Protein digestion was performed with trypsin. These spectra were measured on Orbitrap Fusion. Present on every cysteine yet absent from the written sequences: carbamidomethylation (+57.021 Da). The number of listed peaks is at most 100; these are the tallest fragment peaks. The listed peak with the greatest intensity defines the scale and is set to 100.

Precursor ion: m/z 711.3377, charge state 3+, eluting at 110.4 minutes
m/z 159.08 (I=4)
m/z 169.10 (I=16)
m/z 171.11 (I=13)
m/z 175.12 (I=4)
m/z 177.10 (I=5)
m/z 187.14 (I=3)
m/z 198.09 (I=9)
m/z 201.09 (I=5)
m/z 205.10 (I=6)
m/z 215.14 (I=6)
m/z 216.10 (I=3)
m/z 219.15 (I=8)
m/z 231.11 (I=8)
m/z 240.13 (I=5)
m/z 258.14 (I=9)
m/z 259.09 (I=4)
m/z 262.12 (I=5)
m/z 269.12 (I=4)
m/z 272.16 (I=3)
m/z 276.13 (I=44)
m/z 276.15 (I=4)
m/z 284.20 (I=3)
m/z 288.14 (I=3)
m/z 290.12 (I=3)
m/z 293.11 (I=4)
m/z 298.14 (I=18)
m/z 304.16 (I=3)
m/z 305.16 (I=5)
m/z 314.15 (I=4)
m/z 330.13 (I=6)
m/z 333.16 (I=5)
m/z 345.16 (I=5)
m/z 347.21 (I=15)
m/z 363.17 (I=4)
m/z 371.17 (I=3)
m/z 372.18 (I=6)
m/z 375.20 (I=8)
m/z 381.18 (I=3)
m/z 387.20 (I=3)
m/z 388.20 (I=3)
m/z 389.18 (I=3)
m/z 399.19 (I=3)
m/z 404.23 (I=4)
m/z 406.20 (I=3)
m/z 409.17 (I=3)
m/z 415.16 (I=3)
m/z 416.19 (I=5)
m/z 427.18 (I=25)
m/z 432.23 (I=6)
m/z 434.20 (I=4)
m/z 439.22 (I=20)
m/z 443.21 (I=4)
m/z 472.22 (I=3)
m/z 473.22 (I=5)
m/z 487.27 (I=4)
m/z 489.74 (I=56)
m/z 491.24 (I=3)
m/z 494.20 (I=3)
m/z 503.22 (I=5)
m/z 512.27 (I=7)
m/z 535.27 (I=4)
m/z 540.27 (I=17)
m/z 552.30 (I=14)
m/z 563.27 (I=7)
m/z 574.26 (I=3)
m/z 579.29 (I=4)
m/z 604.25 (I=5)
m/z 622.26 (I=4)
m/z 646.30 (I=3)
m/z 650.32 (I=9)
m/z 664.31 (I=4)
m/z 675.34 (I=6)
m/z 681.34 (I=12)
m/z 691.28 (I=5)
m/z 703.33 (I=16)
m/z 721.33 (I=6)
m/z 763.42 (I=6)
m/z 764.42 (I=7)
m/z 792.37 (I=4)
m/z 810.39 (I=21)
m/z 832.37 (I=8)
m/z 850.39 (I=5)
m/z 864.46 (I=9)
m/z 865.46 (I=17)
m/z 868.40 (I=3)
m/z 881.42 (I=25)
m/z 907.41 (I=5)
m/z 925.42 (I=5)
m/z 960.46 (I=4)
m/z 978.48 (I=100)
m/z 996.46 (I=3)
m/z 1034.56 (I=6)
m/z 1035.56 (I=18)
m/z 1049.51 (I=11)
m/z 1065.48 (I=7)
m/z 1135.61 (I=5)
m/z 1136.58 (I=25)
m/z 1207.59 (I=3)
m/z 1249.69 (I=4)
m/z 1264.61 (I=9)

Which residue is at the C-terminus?
Residue: lysine (K).

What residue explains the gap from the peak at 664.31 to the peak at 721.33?
The step is 57.02; glycine (G) has residue mass 57.02 and matches it.

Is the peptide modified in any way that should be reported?
None.

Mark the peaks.
int. TG 159.08, int. AP 169.10, int. GF-28 177.10, int. GAS-18 198.09, int. AE 201.09, int. GF 205.10, int. GAS 216.10, int. APA 240.13, y2-18 258.14, int. EE 259.09, int. GFG 262.12, b3 276.13, y2 276.15, int. VGM 288.14, int. GMT 290.12, int. YE 293.11, int. PAE 298.14, int. GFV 304.16, int. AEE 330.13, int. GFGA 333.16, a4 347.21, int. TGFG 363.17, int. EEL 372.18, b4 375.20, a5 404.23, int. PAEE 427.18, b5 432.23, y3 439.22, int. AEEL 443.21, y8^2 489.74, y4-17 535.27, int. PAEEL 540.27, y4 552.30, b6 563.27, b7-18 646.30, b7 664.31, y5 681.34, b8-18 703.33, b8 721.33, y6-18 792.37, y6 810.39, b9-18 850.39, b9 868.40, y7 881.42, b10-18 907.41, b10 925.42, y8-18 960.46, y8 978.48, b11 996.46, y9 1049.51, b12-18 1065.48, y11 1207.59, y12 1264.61

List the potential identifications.
1. AGFVGMTGFGASAPAEELYEK: 0.99
Probably mixed in: VALTGLTLAEQFR (2+, m/z 709.90): b2 171.11, y1 175.12, b3 284.20, y4 579.29, y5 650.32, y7 864.46, y9 1034.56, y10 1135.61